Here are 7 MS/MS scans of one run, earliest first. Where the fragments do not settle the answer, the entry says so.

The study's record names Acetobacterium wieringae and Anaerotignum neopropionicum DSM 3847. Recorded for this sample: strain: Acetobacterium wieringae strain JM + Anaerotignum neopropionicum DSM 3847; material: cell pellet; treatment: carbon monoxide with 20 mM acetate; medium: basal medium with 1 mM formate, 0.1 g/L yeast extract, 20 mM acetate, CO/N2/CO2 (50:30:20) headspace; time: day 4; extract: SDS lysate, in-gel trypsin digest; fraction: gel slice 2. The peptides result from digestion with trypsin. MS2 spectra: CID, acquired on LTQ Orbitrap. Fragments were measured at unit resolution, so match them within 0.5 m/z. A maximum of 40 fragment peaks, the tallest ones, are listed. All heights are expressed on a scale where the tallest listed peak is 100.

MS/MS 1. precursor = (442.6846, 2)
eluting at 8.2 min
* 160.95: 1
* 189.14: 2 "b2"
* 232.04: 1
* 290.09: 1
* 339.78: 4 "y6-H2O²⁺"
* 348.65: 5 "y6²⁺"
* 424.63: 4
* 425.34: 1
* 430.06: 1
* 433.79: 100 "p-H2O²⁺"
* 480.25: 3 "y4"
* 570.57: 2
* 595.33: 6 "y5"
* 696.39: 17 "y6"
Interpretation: GMTDTM[Oxidation]GR (very high, 99%)

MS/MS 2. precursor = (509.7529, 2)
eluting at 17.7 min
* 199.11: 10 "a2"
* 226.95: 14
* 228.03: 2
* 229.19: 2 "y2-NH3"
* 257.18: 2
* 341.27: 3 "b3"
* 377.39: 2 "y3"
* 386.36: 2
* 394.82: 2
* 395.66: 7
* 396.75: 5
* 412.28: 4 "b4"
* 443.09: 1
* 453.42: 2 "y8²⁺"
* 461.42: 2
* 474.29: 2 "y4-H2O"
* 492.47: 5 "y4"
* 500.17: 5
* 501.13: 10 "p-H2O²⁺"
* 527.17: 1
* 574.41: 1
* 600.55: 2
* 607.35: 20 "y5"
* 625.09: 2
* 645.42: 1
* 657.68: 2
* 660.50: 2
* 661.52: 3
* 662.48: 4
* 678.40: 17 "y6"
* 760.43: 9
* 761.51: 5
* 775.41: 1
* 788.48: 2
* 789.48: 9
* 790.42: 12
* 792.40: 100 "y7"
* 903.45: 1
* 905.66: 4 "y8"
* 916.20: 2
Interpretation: ILNADDMAR (very high, 99%)

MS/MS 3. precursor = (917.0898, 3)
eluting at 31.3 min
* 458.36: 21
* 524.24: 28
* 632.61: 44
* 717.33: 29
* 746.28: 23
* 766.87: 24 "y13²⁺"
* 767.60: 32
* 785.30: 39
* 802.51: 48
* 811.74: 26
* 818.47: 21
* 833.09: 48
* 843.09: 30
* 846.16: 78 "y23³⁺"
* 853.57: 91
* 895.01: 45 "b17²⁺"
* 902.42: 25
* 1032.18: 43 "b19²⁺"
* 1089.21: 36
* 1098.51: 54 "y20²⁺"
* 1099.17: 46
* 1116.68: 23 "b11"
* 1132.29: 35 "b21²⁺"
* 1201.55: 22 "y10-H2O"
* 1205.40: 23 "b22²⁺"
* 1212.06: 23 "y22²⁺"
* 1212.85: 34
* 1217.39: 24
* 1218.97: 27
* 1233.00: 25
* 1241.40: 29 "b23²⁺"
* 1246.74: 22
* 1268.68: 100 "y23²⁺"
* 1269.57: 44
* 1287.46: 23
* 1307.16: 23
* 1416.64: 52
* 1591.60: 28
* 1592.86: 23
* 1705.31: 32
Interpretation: NVINIPHLGASTPESEENC[Carbamidomethyl]AEM[Oxidation]AIH (high, 90%)

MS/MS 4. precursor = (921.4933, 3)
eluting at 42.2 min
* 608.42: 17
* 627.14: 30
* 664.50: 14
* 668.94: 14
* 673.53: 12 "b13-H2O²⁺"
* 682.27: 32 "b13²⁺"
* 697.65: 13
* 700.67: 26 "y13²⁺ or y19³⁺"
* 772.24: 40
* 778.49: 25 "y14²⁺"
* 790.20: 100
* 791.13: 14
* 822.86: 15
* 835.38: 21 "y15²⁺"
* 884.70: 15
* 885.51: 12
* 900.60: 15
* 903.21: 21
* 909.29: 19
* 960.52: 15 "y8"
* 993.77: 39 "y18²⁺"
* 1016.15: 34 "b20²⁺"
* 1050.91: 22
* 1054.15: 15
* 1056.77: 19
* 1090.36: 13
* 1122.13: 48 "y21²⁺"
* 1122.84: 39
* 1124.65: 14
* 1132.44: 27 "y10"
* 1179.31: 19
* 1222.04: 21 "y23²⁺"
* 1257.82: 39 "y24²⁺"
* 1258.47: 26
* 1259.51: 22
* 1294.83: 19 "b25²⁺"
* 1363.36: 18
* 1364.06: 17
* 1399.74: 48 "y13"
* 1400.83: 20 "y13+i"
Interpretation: TFASLGSLESTLRPAVTADLSENNIR (high, 90%)

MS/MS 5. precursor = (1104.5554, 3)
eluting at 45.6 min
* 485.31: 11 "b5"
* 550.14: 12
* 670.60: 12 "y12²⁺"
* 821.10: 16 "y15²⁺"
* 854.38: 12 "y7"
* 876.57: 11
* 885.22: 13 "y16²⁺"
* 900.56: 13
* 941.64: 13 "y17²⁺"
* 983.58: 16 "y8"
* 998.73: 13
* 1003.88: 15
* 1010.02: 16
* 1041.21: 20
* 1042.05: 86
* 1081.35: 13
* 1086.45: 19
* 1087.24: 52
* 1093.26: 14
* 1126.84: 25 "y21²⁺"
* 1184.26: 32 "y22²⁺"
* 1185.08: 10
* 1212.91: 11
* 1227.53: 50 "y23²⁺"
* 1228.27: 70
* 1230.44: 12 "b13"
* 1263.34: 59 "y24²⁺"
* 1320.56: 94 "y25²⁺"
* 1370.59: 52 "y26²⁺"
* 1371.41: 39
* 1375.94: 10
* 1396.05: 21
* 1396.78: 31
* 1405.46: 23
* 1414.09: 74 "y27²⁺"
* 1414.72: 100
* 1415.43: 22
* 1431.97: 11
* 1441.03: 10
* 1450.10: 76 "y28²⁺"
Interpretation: GLDQASTNASDGISLLQTAEGALN[Deamidated]ETHSILQR (high, 90%)

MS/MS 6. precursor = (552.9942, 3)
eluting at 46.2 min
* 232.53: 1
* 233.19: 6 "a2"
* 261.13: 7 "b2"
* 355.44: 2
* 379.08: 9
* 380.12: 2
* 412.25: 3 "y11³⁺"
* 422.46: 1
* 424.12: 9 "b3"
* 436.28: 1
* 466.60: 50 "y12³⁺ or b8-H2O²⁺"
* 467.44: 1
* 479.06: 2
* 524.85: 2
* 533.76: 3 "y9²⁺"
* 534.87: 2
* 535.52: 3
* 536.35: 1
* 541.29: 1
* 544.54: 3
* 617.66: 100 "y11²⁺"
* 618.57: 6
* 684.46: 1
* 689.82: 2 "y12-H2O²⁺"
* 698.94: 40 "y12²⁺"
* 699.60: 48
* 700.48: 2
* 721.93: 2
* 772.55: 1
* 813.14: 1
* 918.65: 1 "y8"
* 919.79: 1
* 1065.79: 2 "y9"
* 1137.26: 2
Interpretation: LFYPAFPIHVALIR (moderate, 80%)

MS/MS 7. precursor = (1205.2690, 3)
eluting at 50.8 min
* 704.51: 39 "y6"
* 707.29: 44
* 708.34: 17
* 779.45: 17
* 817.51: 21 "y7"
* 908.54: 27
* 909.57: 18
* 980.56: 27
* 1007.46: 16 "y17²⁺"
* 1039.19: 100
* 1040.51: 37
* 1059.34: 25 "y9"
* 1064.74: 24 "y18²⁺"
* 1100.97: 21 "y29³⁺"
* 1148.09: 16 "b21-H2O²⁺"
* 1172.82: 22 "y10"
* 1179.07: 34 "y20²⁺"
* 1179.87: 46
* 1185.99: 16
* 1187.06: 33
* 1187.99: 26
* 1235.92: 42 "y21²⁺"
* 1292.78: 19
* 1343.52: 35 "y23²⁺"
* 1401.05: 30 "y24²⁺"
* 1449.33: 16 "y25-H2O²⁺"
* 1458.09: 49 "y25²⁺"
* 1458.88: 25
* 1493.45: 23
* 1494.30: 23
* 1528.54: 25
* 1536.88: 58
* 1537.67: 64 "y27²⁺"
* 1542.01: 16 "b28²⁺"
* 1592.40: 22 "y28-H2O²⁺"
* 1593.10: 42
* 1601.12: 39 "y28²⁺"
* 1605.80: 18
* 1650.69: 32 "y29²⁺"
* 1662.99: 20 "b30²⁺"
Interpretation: ELAVQSANDTN[Deamidated]ITQDRNEIQAEINQLTAEIDR (very low, 35%); else ELAVQSANDTNITQDRNEIQAEINQLTAEIDR at M+1 (very low, 15%); else ELAVQSAN[Deamidated]DTNITQDRNEIQAEINQLTAEIDR (very low, 15%); else ELAVQSANDTNITQ[Deamidated]DRNEIQAEINQLTAEIDR (very low, 5%)